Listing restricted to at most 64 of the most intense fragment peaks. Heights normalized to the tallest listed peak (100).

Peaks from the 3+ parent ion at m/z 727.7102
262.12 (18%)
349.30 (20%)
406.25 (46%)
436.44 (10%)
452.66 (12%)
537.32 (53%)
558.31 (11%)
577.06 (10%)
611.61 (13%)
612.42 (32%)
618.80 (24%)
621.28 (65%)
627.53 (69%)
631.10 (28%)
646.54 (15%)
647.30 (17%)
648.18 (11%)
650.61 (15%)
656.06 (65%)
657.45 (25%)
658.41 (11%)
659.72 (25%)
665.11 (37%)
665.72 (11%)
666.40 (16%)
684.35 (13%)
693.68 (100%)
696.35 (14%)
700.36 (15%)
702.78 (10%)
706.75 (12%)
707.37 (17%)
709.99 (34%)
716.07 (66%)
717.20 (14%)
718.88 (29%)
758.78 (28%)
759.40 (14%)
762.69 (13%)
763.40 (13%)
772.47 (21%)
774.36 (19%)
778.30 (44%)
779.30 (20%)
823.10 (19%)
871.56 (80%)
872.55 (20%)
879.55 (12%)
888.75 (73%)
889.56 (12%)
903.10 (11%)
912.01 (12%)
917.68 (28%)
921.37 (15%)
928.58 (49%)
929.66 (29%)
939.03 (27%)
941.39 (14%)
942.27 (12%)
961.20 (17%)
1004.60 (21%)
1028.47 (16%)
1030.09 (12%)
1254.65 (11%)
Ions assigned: 262.12 -> y2 +SR, 349.30 -> y3 +S, 406.25 -> y4 +G, 537.32 -> y5 +M, 778.30 -> y7 +LQ, 941.39 -> y8 +Y, 1028.47 -> y9 +S, 627.53 -> y11^2+ +PQ, 656.06 -> y12^2+ +G, 558.31 -> b3 +(tmt)-TVQ, 657.45 -> b4 +V, 772.47 -> b5 +D, 871.56 -> b6 +V, 928.58 -> b7 +G, 621.28 -> b10^2+ +PQS, 759.40 -> b12^2+ +YL, 823.10 -> b13^2+ +Q, 888.75 -> b14^2+ +M, 693.68 -> b11-18^2+, 879.55 -> b14-18^2+, 658.41 -> b4 13C, 779.30 -> y7 13C, 872.55 -> b6 13C, 929.66 -> b7 13C
Peptide: (tmt)-TVQVDVGPQSYLQMGSSR
ID confidence: secure
Mods: a TMT 6/10/11-plex tag on the N-terminus; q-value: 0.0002; Protein match: Uncharacterized protein (PAPYR_2963, A0ABQ8UT65); Protein positions: 83-100; Measured neutral mass: 2180.109 Da; Residues the ladder does not order: T1-Q3, P8-Q9, S17-R18

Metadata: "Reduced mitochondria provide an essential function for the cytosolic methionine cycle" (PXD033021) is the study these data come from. The sample was taken from Paratrimastix pyriformis. The sample: material: cells; tmt channels: differential centrifugation subcellular fractions (LOPIT). Enzymatic digestion was performed using trypsin. Acquired on Orbitrap Fusion with CID. Expect fragment mass errors of up to 0.5 m/z.